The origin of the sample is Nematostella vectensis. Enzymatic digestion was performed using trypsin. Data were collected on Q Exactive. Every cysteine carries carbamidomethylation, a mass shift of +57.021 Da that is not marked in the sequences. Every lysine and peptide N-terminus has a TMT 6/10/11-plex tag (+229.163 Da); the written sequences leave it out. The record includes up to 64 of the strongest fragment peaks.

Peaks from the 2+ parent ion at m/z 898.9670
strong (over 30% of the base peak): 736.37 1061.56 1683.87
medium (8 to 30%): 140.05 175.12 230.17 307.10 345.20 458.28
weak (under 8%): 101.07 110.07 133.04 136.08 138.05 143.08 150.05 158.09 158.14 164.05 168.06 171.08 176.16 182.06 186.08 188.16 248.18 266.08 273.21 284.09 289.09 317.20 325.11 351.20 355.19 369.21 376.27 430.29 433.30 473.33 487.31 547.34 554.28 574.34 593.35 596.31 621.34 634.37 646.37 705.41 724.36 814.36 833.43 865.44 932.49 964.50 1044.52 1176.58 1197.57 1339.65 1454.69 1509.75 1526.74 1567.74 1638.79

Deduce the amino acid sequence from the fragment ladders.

Precursor: m/z 898.9670; charge: 2+; neutral mass: 1795.919 Da.

For the y series, read from the C-terminus and start from water plus a proton (19.018):
y1 376.27: +357.25 = K(+229.16)
y2 433.30: +57.03 = G
y3 547.34: +114.04 = N
y4 634.37: +87.03 = S
y5 705.41: +71.04 = A
y6 865.44: +160.03 = C(+57.02)
y7 964.50: +99.06 = V
y8 1061.56: +97.06 = P
y9 1176.58: +115.02 = D
y10 1339.65: +163.07 = Y
Gap from the last y ion to MH+: 457.28 = maybe D + L/I, or E + V, after taking off the terminal +229.16; order not shown

b-ion series, N-terminus onward, starting at 1.007 (a proton):
b1 345.20: +344.19 = D with the terminal +229.16
b2 458.28: +113.08 = L/I
b3 621.34: +163.06 = Y
b4 736.37: +115.03 = D
b5 833.43: +97.06 = P
b6 932.49: +99.06 = V

Spectrum assigned to DIYDPVCASNGK (calc. 1795.918 Da). Note that the steps do not separate L from I.

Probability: 99%
Interpreted peaks: 133.04 [imm(C(cam))], 136.08 [imm(Y)], 230.17 [whole tag], 317.20 [a(1)], 345.20 [b(1)], 376.27 [y(1)], 430.29 [a(2)], 433.30 [y(2)], 458.28 [b(2)], 547.34 [y(3)], 593.35 [a(3)], 621.34 [b(3)], 634.37 [y(4)], 705.41 [y(5)], 736.37 [b(4)], 833.43 [b(5)], 865.44 [y(6)], 932.49 [b(6)], 964.50 [y(7)], 1044.52 [y(8)-NH3], 1061.56 [y(8)], 1176.58 [y(9)], 1339.65 [y(10)]